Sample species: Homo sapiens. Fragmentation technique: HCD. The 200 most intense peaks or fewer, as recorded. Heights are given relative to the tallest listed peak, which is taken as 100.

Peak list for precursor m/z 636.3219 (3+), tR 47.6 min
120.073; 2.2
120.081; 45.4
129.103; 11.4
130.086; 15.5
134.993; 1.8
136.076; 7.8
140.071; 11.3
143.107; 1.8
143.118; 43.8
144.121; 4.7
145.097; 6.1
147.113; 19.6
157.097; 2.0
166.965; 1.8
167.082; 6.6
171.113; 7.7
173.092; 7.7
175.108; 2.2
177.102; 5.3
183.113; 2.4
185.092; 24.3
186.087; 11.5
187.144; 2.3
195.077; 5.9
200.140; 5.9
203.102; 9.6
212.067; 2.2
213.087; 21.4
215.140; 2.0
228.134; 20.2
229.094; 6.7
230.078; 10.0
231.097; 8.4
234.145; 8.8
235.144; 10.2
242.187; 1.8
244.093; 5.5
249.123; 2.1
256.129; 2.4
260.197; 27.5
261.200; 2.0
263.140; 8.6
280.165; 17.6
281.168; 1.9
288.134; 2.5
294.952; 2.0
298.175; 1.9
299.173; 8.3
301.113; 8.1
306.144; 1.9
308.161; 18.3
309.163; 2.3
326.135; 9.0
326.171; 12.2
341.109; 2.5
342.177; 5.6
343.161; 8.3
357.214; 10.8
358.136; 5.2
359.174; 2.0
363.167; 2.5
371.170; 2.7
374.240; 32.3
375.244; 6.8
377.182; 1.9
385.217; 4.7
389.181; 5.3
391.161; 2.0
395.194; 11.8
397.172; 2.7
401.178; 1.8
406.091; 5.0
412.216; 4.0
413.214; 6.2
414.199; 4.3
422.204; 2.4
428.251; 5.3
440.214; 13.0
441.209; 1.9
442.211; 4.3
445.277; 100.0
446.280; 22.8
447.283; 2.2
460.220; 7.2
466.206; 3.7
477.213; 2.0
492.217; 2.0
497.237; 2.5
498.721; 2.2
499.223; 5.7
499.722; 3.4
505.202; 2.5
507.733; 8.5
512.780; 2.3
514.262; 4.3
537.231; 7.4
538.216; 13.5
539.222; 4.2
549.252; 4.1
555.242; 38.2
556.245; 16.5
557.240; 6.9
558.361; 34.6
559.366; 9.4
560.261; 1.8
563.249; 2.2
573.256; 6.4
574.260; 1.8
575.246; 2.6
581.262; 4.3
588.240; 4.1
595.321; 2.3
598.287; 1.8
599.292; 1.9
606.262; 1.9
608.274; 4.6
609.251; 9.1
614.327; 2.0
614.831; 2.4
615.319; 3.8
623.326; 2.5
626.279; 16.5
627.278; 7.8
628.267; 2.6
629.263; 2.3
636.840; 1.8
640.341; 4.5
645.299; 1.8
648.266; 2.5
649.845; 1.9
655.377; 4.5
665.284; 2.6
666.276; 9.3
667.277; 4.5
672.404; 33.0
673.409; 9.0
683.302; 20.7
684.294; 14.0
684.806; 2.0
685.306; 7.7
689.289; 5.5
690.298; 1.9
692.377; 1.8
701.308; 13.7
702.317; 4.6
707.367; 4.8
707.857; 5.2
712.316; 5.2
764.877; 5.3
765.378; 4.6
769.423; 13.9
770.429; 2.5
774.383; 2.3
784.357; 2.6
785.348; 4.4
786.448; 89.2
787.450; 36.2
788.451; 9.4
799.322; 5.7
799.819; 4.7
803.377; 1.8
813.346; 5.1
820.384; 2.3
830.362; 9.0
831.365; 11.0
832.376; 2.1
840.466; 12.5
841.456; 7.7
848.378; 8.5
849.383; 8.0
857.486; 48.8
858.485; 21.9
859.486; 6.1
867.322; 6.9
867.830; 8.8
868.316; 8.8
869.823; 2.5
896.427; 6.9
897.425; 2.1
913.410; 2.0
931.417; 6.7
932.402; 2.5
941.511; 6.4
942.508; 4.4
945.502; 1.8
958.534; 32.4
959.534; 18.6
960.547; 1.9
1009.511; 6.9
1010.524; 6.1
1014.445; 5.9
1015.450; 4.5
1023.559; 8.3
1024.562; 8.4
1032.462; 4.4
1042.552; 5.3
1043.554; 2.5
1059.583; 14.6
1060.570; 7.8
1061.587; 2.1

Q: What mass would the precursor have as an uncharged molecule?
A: 1905.944 Da [(m/z − 1.00728) × 3].

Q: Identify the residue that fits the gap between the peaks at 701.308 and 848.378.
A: The separation is 147.070, consistent with phenylalanine (F) at residue mass 147.068.

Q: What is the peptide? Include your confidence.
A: ETLNDAGFTTANNIANLK
Confidence: secure, 99%

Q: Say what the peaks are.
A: 147.113 y1, 260.197 y2, 374.240 y3, 445.277 y4, 558.361 y5, 672.404 y6, 786.448 y7, 857.486 y8, 958.534 y9, 1059.583 y10, 231.097 b2, 573.256 b5, 701.308 b7, 848.378 b8, 129.103 y1-H2O, 130.086 y1-NH3, 242.187 y2-H2O, 357.214 y3-NH3, 428.251 y4-NH3, 655.377 y6-NH3, 769.423 y7-NH3, 385.217 y7-NH3^2, 840.466 y8-NH3, 941.511 y9-NH3, 1042.552 y10-NH3, 213.087 b2-H2O, 326.171 b3-H2O, 440.214 b4-H2O, 555.242 b5-H2O, 626.279 b6-H2O, 683.302 b7-H2O, 830.362 b8-H2O, 931.417 b9-H2O, 932.402 b9-NH3, 1032.462 b10-H2O, 203.102 a2, 820.384 a8, 145.097 TA-CO internal, 173.092 TA internal, 186.087 AN internal, 187.144 TL-CO internal, 200.140 LN-CO internal, 215.140 TL internal, 228.134 LN internal, 229.094 NN internal, 230.078 ND internal, 244.093 DAG internal, 249.123 FT internal, 288.134 GFT-H2O internal, 299.173 NIA internal, 301.113 NDA internal, 306.144 GFT internal, 342.177 NNI internal, 343.161 LND internal, 358.136 NDAG internal, 377.182 AGFT internal, 391.161 DAGF internal, 401.178 TANN internal, 413.214 ANNI internal, 414.199 LNDA internal, 120.081 Imm-F, 261.200 y2 iso1, 375.244 y3 iso1, 446.280 y4 iso1, 447.283 y4 iso2, 556.245 b5-H2O iso1, 559.366 y5 iso1, 574.260 b5 iso1, 627.278 b6-H2O iso1, 673.409 y6 iso1, 702.317 b7 iso1, 770.429 y7-NH3 iso1, 787.450 y7 iso1, 788.451 y7 iso2, 849.383 b8 iso1, 858.485 y8 iso1, 859.486 y8 iso2, 942.508 y9-NH3 iso1, 959.534 y9 iso1, 1043.554 y10-NH3 iso1

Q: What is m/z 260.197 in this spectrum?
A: For m/z 260.197, the assignment is y2: the last 2 residues (LK), charge 1+.

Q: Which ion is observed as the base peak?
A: The signal at m/z 445.277 is annotated y4: the last 4 residues (ANLK), charge 1+.